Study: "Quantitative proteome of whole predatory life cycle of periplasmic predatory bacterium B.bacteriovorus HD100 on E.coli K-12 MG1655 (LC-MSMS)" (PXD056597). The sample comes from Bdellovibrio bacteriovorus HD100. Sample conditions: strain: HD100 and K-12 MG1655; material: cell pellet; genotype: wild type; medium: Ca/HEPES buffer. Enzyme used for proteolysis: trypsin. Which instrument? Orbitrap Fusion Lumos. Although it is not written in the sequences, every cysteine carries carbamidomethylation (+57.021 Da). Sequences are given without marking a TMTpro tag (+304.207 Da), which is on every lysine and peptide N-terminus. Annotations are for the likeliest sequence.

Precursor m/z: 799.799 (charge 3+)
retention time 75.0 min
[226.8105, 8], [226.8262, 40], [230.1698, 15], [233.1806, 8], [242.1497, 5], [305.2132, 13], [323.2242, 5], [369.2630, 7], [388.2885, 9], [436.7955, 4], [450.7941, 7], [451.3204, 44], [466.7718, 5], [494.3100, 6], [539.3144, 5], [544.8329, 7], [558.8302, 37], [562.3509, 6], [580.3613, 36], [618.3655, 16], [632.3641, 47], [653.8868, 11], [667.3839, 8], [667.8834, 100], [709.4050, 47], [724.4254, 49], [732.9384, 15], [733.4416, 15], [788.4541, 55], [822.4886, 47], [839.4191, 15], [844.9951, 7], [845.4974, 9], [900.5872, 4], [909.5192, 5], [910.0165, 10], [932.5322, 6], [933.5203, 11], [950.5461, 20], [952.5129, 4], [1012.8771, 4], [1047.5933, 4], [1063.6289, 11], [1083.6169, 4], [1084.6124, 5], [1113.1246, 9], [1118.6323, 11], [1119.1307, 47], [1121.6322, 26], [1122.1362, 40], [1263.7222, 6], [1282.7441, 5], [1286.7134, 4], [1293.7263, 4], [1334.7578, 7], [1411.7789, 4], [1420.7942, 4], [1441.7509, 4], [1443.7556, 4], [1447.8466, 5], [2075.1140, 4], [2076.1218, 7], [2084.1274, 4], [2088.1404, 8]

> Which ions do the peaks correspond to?
667.8834 [b6^2] | 788.4541 [b8^2] | 724.4254 [b7^2] | 632.3641 [b5^2] | 822.4886 [y4] | 709.4050 [y3] | 451.3204 [y1] | 558.8302 [b4^2] | 580.3613 [y2] | 950.5461 [y5] | 305.2132 [whole tag] | 933.5203 [y5-NH3] | 1063.6289 [y6] | 910.0165 [b10^2 M+1] | 845.4974 [b9^2 M+1] | 1334.7578 [b6] | 369.2630 [b1^2] | 844.9951 [b9^2] | 450.7941 [b2^2] | 1263.7222 [b5] | 562.3509 [y2-H2O] | 932.5322 [y5-H2O] | 494.3100 [b3^2] | 1447.8466 [b7] | 909.5192 [b10^2] | 466.7718 [y5-H2O^2] | 242.1497 [LQ internal] | 900.5872 [b2]

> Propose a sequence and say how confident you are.
KYSEFALQLEEK
How sure: 0.99
Alternatives: nothing close

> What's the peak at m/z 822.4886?
Assignment for m/z 822.4886: y4, i.e. the last 4 residues (LEEK), charge 1+.

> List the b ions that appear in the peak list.
b1, b2, b3, b4, b5, b6, b7, b8, b9 and b10.

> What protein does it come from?
Small ribosomal subunit protein uS4B (rpsD2, Q6MIP0), residues 45 to 56.

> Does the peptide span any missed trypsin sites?
The number of missed sites is 1: after K1.